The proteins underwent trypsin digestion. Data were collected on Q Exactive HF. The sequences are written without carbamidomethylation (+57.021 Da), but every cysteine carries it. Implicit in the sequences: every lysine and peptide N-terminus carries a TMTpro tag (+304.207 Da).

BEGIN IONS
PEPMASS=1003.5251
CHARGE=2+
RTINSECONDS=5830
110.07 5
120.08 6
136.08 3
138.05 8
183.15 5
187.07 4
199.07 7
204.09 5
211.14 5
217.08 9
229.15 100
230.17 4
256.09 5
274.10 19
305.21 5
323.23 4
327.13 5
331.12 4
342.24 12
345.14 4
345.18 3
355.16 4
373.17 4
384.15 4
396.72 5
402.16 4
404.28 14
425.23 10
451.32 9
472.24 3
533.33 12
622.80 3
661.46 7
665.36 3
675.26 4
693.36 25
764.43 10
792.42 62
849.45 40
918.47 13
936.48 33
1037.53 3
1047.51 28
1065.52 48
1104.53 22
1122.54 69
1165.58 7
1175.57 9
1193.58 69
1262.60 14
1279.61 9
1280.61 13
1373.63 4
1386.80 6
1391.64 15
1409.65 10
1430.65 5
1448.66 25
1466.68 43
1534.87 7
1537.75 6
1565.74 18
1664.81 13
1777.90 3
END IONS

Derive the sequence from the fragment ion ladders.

Precursor (2+) at m/z 1003.5251: neutral mass 2005.036 Da.

Beginning at a proton (1.007), read the b ions from the N-terminus:
b1 404.28: +403.27 = V with the terminal +304.21
b2 533.33: +129.05 = E
b3 693.36: +160.03 = C(+57.02)
b4 792.42: +99.06 = V
b5 849.45: +57.03 = G
b6 936.48: +87.03 = S
b7 1065.52: +129.04 = E
b8 1122.54: +57.02 = G
b9 1193.58: +71.04 = A
b10 1280.61: +87.03 = S
b11 1409.65: +129.04 = E
b12 1466.68: +57.03 = G
b13 1565.74: +99.06 = V
b14 1664.81: +99.07 = V
b15 1777.90: +113.09 = L/I
Whole peptide (MH+, less water) minus the last b ion: 210.13 = a gap that fits L/I + P (order open)

These steps get as far as VECVGSEGASEGVVL(210.13 Da), leaving the gaps open. Mass does not tell L from I, so L stands for either.

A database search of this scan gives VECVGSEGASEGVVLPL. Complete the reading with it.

210.13 = PL (calculated 210.137)
Calculated mass 2005.036 Da; observed 2005.036 Da.

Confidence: very strong
Annotated peaks:
y2 229.15
y3 342.24
b1 404.28
b2 533.33
b3 693.36
b4 792.42
b5 849.45
b6 936.48
b7 1065.52
b8 1122.54
b9 1193.58
b10 1280.61
b11 1409.65
b12 1466.68
b13 1565.74
b14 1664.81
b15 1777.90
y2-H2O 211.14
b6-H2O 918.47
b7-H2O 1047.51
b8-H2O 1104.53
b9-H2O 1175.57
b10-H2O 1262.60
b11-H2O 1391.64
b12-H2O 1448.66
a3 665.36
a4 764.43
a7 1037.53
a9 1165.58
a13 1537.75
internal-EG 187.07
internal-SE-H2O 199.07
internal-SE 217.08
internal-GSE-H2O 256.09
internal-GSE 274.10
internal-GSEG 331.12
internal-SEGA 345.14
internal-VGSE 373.17
cleaved tag 305.21